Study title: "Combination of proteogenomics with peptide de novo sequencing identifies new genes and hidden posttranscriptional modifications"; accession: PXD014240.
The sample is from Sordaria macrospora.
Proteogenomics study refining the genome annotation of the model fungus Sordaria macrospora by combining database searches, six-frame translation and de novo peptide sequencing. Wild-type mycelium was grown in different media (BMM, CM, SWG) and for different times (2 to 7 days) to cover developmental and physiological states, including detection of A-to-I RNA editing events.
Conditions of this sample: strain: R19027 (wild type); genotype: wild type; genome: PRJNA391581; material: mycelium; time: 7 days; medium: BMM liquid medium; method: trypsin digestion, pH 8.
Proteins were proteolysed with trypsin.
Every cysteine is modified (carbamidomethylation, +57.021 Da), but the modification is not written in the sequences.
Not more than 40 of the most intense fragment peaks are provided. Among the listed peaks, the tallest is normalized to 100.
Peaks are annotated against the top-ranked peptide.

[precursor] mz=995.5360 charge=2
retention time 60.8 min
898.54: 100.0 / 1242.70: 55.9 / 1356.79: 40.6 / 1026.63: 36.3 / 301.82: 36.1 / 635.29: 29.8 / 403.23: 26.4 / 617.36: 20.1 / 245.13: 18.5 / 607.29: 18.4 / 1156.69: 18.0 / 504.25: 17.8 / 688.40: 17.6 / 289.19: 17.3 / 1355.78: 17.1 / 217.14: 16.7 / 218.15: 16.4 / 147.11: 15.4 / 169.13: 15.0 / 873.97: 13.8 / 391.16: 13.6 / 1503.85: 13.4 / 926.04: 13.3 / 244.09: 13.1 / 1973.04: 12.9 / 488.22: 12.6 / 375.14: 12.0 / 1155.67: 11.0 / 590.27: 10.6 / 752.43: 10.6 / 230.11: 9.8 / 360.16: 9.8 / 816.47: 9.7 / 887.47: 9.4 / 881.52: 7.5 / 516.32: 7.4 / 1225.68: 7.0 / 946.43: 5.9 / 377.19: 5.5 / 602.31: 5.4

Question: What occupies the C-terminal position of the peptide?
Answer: K, lysine.

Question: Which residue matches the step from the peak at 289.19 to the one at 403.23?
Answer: Difference 114.04, in line with asparagine (N) (residue mass 114.04).

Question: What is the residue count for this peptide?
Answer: Residues: 18.

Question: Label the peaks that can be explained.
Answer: y1 +K at 147.11, y2 +A at 218.15, y3 +A at 289.19, y4 +N at 403.23, y5 +I at 516.32, y6 +T at 617.36, y7 +A at 688.40, y9 +PI at 898.54, y10 +K at 1026.63, y11 +E at 1155.67, y12 +S at 1242.70, y13 +L at 1355.78, b2 +LM at 245.13, b3 +D at 360.16, b4 +Q at 488.22, b5 +F at 635.29, y9-NH3 at 881.52, y12-NH3 at 1225.68, b8-H2O at 946.43, a2 at 217.14, a5 at 607.29, int. DQ at 244.09, int. MDQ at 375.14, int. DQF at 391.16, int. DQFL at 504.25

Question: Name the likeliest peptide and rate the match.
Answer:
  LMDQFLSEKPIATINAAK (high)

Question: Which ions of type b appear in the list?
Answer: b2, b3, b4 and b5.

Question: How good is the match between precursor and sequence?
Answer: Against the calculated m/z of 995.5375, the error is -1.5 ppm.